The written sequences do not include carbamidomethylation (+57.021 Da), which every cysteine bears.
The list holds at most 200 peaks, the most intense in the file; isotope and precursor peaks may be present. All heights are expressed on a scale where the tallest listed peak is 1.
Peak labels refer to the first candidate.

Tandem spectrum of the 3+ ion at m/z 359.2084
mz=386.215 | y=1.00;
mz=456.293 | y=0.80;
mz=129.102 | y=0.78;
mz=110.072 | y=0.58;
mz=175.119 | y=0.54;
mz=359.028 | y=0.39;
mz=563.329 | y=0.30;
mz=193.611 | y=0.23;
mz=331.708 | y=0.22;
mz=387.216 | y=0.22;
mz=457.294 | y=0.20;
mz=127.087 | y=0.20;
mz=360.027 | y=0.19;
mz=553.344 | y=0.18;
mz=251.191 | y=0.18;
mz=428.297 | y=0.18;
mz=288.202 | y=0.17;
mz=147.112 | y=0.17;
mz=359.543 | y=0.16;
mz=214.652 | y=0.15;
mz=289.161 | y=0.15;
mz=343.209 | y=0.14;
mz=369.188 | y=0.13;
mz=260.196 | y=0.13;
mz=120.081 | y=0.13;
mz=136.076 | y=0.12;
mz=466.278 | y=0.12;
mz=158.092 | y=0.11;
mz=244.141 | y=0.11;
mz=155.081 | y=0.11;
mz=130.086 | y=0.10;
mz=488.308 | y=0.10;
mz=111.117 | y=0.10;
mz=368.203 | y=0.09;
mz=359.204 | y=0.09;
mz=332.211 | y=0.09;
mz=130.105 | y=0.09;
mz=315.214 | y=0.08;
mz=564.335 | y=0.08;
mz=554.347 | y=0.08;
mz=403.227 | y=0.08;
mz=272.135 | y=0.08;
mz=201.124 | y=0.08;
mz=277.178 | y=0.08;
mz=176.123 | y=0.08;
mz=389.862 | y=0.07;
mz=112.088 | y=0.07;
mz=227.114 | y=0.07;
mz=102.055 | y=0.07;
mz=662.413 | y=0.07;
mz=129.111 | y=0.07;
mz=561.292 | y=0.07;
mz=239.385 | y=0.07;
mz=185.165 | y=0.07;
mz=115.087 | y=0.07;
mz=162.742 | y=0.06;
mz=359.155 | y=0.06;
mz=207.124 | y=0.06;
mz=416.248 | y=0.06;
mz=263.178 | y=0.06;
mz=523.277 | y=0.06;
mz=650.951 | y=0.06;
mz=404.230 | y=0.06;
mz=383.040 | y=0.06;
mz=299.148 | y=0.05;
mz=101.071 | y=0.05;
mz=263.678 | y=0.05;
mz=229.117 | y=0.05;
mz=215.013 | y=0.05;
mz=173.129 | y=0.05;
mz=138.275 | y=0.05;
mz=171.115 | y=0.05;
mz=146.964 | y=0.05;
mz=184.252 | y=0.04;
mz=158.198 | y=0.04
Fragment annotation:
mz,ion
110.072,imm. H
112.088,imm. R-NH3
158.092,y1-NH3
175.119,y1
176.123,y1 iso1
193.611,y3^2+
227.114,b2-NH3
244.141,b2
272.135,y2-NH3
277.178,b5^2+
289.161,y2
315.214,a3
343.209,b3
368.203,y3-H2O
369.188,y3-NH3
386.215,y3
387.216,y3 iso1
428.297,a4
456.293,b4
457.294,b4 iso1
523.277,y4
553.344,b5
554.347,b5 iso1
Interpretation: SRVLPHPNR, very high, 99%
Modified residues: none
Elemental formula: C46H78N18O12
Calculated monoisotopic mass: 1074.6047 Da
Intensity explained: 47%
Source protein: Y-box-binding protein 3 (YBX3, P16989)
Taxon: Homo sapiens
Observed mass: 1074.603 Da
Stretches of unproven order: S1-R2

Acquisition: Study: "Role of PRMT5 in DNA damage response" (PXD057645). The sample material stems from Homo sapiens. Conditions of this sample: treatment: untreated. The digestion used trypsin. MS2 spectra: HCD, acquired on Orbitrap Exploris 240.